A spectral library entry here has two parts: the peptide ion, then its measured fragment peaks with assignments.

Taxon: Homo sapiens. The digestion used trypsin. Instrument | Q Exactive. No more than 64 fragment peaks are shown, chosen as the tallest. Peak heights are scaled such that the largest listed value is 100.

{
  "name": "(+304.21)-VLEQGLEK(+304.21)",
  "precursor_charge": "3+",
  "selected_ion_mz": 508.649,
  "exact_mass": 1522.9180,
  "peaks": [[101.071,16,"Q immonium"],[102.055,18,"E immonium"],[110.072,6],[129.066,12],[129.102,7],[130.087,4],[136.076,30],[139.087,7],[141.093,13],[141.102,8],[143.100,22],[143.118,12],[145.100,17],[145.110,12],[147.109,19],[149.117,7],[153.108,15],[158.092,4],[159.104,6],[161.111,5],[162.094,6],[163.111,7],[175.119,11],[186.087,5],[201.183,53],[203.184,23],[205.190,12],[215.121,6],[215.139,7],[219.193,36],[221.194,14],[223.201,9],[233.131,5],[240.098,10],[243.134,9],[258.145,5],[259.093,17],[304.228,5],[305.209,27,"cleaved tag"],[344.164,5],[376.284,12,"a1"],[403.277,5],[404.278,100,"b1"],[416.246,9],[433.268,40],[450.314,4],[451.315,72,"y1"],[489.370,5,"a2"],[517.363,41,"b2"],[546.352,5],[562.347,17,"y2-H2O"],[564.401,9],[566.344,5],[580.356,34,"y2"],[618.410,4,"a3"],[646.406,27,"b3"],[649.356,5],[693.447,5,"y3"],[750.466,9,"y4"],[774.461,12,"b4"],[795.427,8],[831.487,24,"b5"],[871.450,5],[872.454,8]]
}
Match confidence: 0.99

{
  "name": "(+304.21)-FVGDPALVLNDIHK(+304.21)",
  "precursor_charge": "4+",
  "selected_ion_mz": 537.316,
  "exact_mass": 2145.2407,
  "peaks": [[103.054,7],[104.053,10],[110.072,100,"H immonium"],[136.076,12],[139.086,11],[141.093,18],[141.102,33,"internal PA-CO"],[143.100,26],[145.100,22],[145.110,13],[147.109,24],[153.108,17],[157.097,9,"internal VG"],[162.094,8],[163.111,10],[169.097,34,"internal PA"],[175.119,12],[185.129,10,"internal AL"],[185.165,25,"internal LV-CO"],[201.183,47],[203.184,22],[205.190,8],[213.160,18,"internal LV"],[219.193,34],[221.194,11],[227.102,9],[230.077,8,"internal ND"],[259.093,17],[274.687,8],[278.180,32],[282.181,17,"internal PAL"],[294.690,36,"y2++"],[299.062,9],[304.228,7],[305.209,38,"cleaved tag"],[343.161,25,"internal LND"],[343.700,9],[351.233,12,"y3++"],[388.284,7],[402.700,13],[418.293,47],[424.283,16,"a1"],[442.223,8],[451.316,88,"y1"],[452.274,73,"b1"],[461.297,9],[465.767,11,"y5++"],[522.306,14,"y6++"],[548.369,15],[551.344,16,"b2"],[555.353,13],[571.841,9,"y7++"],[572.267,8],[587.890,8],[588.375,49,"y2"],[608.368,12,"b3"],[685.365,12],[701.461,10,"y3"],[723.395,72,"b4"],[804.391,8],[813.424,10],[891.484,18,"b6"],[926.510,13],[930.524,10,"y5"]]
}
Match confidence: 0.99

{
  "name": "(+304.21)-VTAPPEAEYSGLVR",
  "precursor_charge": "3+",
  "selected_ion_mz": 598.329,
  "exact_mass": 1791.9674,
  "peaks": [[102.055,13,"E immonium"],[110.072,9],[112.087,9,"R-NH3 immonium"],[136.076,34,"Y immonium"],[139.087,12],[141.093,23],[143.100,26],[145.100,24],[145.110,15],[147.109,23],[153.107,8],[157.097,10],[158.092,13,"y1-NH3"],[159.104,13],[160.088,19],[161.111,8],[162.095,15],[163.111,13],[175.119,100,"y1"],[195.113,16,"internal PP"],[199.108,17,"internal PE-CO"],[201.183,46],[203.184,25],[205.190,13],[219.193,24],[221.194,14],[227.102,21,"internal PE"],[244.162,9],[255.085,13],[279.679,10],[298.139,10,"internal PEA"],[304.226,9],[305.209,28],[324.155,22,"internal PPE"],[376.282,10,"a1"],[403.230,29],[404.278,51,"b1"],[418.293,26],[434.251,24],[444.294,19,"y4"],[451.314,27],[461.296,14],[487.314,53,"b2-H2O"],[498.244,8],[505.326,36,"b2"],[518.257,9],[531.326,36,"y5"],[547.338,9],[548.366,13,"a3"],[558.352,28,"b3-H2O"],[576.362,84,"b3"],[609.313,14,"y11++"],[630.371,12],[648.384,9],[694.388,43,"y6"],[719.420,21],[778.328,12],[793.404,13],[823.429,22,"y7"],[889.465,11],[891.415,37],[894.468,36,"y8"],[1023.507,17,"y9"],[1120.565,39,"y10"]]
}
Match confidence: 0.99

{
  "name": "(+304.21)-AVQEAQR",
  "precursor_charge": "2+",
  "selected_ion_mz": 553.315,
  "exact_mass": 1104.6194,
  "peaks": [[100.085,5],[101.071,10,"Q immonium"],[101.088,7],[102.055,19,"E immonium"],[110.072,21],[130.068,6],[141.093,13],[143.101,19],[145.100,17],[145.110,5],[147.109,11],[153.107,4],[157.098,4],[158.081,12],[158.093,9,"y1-NH3"],[159.104,10],[160.088,72],[160.100,4],[161.111,16],[162.095,71],[163.098,80],[163.111,17],[175.119,40,"y1"],[176.114,7],[177.117,9],[201.183,37],[203.107,4],[203.184,16],[205.190,7],[219.192,19],[221.194,7],[232.146,3],[241.082,4],[268.139,7],[286.151,8,"y2-NH3"],[305.208,20],[333.216,4],[348.252,4,"a1"],[374.215,26,"y3"],[376.246,25,"b1"],[433.268,10],[451.316,16],[460.733,9],[475.315,18,"b2"],[504.306,4],[548.291,3],[562.314,12],[603.380,12,"b3"],[633.381,8],[661.359,6],[676.381,6],[691.354,8],[730.388,4,"y6"],[732.418,16,"b4"],[744.363,10],[801.425,10],[803.451,7,"b5"],[887.444,4],[943.510,6],[944.500,9],[945.514,14],[959.526,8],[961.523,58],[963.524,100]]
}
Match confidence: 0.98

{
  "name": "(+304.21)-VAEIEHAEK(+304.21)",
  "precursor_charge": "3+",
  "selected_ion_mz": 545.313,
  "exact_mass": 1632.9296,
  "peaks": [[102.055,11,"E immonium"],[110.072,100,"H immonium"],[129.102,4],[136.076,5],[139.087,10],[141.093,14],[141.102,7],[143.100,19],[145.100,19],[145.110,9],[147.108,15],[149.117,6],[153.108,7],[157.097,6],[158.092,5],[159.104,8],[160.088,16],[161.110,11],[162.094,12],[163.098,19],[163.111,13],[165.117,5],[169.134,6],[175.119,22],[201.183,48],[203.184,18],[205.190,9],[209.103,8],[219.193,28],[221.104,4],[221.194,9],[223.201,5],[249.098,6],[267.109,5],[288.203,21],[305.209,15,"cleaved tag"],[323.221,9],[394.731,7,"y4++"],[404.277,23,"b1"],[418.294,7],[419.252,14],[420.243,4],[440.280,9],[451.315,27,"y1"],[475.315,14,"b2"],[492.276,8,"b6++"],[500.306,4],[506.303,5],[548.370,11],[562.347,6,"y2-H2O"],[576.360,4,"a3"],[580.358,9,"y2"],[604.358,36,"b3"],[608.348,5],[620.355,7],[648.866,4],[651.395,14,"y3"],[664.359,11],[672.864,5],[707.373,4],[717.442,11,"b4"],[788.456,4,"y4"],[846.484,18,"b5"],[1023.510,4]]
}
Match confidence: 0.99

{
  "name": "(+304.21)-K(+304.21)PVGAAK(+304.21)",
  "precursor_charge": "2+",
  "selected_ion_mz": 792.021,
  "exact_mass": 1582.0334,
  "peaks": [[139.086,25],[141.093,23],[141.102,24],[143.100,36],[143.109,9],[145.100,24],[145.109,33],[147.108,47],[149.116,16],[157.098,5],[159.103,9],[160.088,18],[161.111,14],[162.095,22],[163.098,26],[163.111,13],[165.117,9],[175.120,4],[188.110,7],[188.151,4],[201.183,100],[203.184,36],[205.190,30],[219.194,47],[221.194,16],[223.201,10],[304.226,15],[305.210,38,"cleaved tag"],[322.237,4],[325.188,8,"internal PVGA"],[369.256,3],[388.285,10],[420.234,12],[451.317,29,"y1"],[484.264,9],[486.279,6],[487.290,9],[491.336,4],[517.315,7],[519.325,23],[522.355,12,"y2"],[537.337,4],[572.303,7],[573.305,9],[628.348,9],[631.407,4],[650.409,16,"y4"],[681.919,3],[682.428,7],[682.937,14],[709.509,15,"a1"],[736.507,10],[737.508,95,"b1"],[828.521,7],[843.501,3],[846.532,67,"y6"],[933.635,3,"b3"],[1058.627,6],[1060.658,14],[1132.712,3,"b6"],[1276.738,3],[1277.778,4],[1278.834,28],[1364.839,3]]
}
Match confidence: 0.85